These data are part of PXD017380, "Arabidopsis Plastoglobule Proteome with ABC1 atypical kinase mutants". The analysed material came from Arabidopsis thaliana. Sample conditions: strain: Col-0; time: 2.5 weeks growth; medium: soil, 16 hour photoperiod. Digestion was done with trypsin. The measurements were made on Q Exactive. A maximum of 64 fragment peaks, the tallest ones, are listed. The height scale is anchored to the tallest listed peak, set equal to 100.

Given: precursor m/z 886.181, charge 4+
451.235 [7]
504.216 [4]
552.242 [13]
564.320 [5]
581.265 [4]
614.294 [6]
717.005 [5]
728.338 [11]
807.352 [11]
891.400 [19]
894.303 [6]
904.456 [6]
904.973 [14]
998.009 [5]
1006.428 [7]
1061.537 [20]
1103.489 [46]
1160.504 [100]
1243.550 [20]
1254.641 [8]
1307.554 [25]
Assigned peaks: 451.24 -> y3; 614.29 -> y4; 728.34 -> y5; 891.40 -> y6; 1006.43 -> y7; 1103.49 -> y8; 552.24 -> y8++; 1160.50 -> y9; 1307.55 -> y10; 807.35 -> b7; 904.46 -> b16++; 1061.54 -> b19++
Ranking:
- IYDKDGDYIGIKNLQAWAGLM(+15.99)GPDYNYFER | 90%
Matched intensity: 80% | Protein's organism: Arabidopsis thaliana | Neutral mass: 3540.695 Da